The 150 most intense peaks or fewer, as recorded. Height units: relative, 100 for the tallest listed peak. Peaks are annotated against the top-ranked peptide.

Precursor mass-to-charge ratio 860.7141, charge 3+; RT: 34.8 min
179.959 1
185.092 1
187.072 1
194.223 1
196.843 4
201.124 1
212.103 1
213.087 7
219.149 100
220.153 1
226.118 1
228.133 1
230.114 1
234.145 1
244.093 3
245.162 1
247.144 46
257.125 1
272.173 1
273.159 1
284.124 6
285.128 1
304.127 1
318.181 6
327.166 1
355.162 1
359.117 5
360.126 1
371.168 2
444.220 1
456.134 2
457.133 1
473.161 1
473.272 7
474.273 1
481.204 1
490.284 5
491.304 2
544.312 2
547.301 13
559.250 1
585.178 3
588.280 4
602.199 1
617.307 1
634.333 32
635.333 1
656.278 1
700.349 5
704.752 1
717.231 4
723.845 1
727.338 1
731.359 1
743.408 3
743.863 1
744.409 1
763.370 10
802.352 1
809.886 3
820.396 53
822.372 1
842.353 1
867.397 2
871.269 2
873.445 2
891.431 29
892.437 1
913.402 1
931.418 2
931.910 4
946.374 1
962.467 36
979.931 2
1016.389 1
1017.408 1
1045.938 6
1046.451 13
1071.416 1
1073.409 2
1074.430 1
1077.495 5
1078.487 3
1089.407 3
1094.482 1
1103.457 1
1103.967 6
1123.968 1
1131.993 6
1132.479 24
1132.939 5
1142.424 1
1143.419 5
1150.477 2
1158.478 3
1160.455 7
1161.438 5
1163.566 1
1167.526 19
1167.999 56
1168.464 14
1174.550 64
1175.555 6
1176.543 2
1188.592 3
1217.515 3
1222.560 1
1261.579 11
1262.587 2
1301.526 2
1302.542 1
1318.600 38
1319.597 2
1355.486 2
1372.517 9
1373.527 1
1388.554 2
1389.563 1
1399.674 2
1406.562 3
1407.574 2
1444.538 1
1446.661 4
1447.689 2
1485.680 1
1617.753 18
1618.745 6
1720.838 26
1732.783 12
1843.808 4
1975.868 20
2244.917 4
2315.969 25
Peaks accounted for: 490.28 is y4 | 547.30 is y5 +G | 634.33 is y6 +S | 763.37 is y7 +E | 820.40 is y8 +G | 891.43 is y9 +A | 962.47 is y10 +A | 1077.50 is y11 +D | 1174.55 is y12 +P | 1261.58 is y13 +S | 1318.60 is y14 +G | 723.85 is y15(2+) +K | 1617.75 is y17 +GN | 1732.78 is y18 +D | 931.42 is y19(2+) +E | 1975.87 is y20 +N | 1103.46 is y22(2+) +DD | 1131.99 is y23(2+) +G | 247.14 is b2 +FV | 318.18 is b3 +A | 1406.56 is b14 | 1017.41 is b21(2+) | 1045.94 is b22(2+) +G | 1168.00 is b24(2+) +PF | 617.31 is y6-17 | 1843.81 is y19-18 | 979.93 is y20-17(2+) | 2244.92 is y23-18 | 2315.97 is y24-18 | 1158.48 is y24-18(2+) | 1301.53 is b13-18 | 1388.55 is b14-18 | 219.15 is a2 | 185.09 is internal SP | 187.07 is internal DA | 213.09 is internal PD | 228.13 is internal VAG | 244.09 is internal NE | 284.12 is internal PDA | 355.16 is internal PDAA | 359.12 is internal DNE | 220.15 is a2 M+1 | 285.13 is internal PDA M+1 | 635.33 is y6 M+1 | 892.44 is y9 M+1 | 1175.56 is y12 M+1 | 1262.59 is y13 M+1 | 1319.60 is y14 M+1 | 1389.56 is b14-18 M+1 | 1407.57 is b14 M+1 | 1618.75 is y17 M+1
Rank 1: FVAGDDNEDGNKGSPDAAGESGPFAR
Conf.: 0.99
PTMs: none | Precursor mass error: +1.7 ppm | Cleavages seen: 20 of 25 | Organism: Sordaria macrospora | Measured neutral mass: 2579.120 Da | Residues whose order the peaks leave open: F1-V2, G10-N11, P23-F24, A25-R26

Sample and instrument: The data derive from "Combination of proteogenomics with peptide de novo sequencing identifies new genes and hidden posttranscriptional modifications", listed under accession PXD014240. Sample from Sordaria macrospora. The peptides come from proteins digested with trypsin.